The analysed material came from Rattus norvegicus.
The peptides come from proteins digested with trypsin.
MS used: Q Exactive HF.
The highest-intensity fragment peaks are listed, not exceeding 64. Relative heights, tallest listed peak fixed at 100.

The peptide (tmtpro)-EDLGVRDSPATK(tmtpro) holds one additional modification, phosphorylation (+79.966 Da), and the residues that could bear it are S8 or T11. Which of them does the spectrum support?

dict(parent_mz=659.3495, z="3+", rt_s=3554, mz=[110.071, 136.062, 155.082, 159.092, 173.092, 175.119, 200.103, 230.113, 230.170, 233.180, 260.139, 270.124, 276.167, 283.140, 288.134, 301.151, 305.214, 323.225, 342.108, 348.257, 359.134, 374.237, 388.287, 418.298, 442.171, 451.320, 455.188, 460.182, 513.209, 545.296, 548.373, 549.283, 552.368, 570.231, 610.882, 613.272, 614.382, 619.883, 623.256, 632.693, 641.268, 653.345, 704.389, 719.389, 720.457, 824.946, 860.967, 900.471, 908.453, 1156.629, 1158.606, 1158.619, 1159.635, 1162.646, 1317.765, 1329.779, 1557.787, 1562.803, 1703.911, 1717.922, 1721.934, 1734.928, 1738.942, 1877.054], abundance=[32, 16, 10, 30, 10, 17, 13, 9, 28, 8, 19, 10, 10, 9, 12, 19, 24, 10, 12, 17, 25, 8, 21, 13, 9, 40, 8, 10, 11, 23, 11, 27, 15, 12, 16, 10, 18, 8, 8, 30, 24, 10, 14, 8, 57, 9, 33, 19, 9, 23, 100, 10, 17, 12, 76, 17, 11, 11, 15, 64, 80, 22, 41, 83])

The position is S8, as in (tmtpro)-EDLGVRDS(ph)PATK(tmtpro). A modification at S8 accounts for y2 at 552.368 and y4 at 720.457, whereas one at T11 does not.

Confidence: near certain, 99%
Fragment ions:
mz,ion
451.320,y1
552.368,y2
720.457,y4
549.283,b2
719.389,b4
545.296,b7^2+
1329.779,y10-98
653.345,precursor-18^3+
305.214,cleaved tag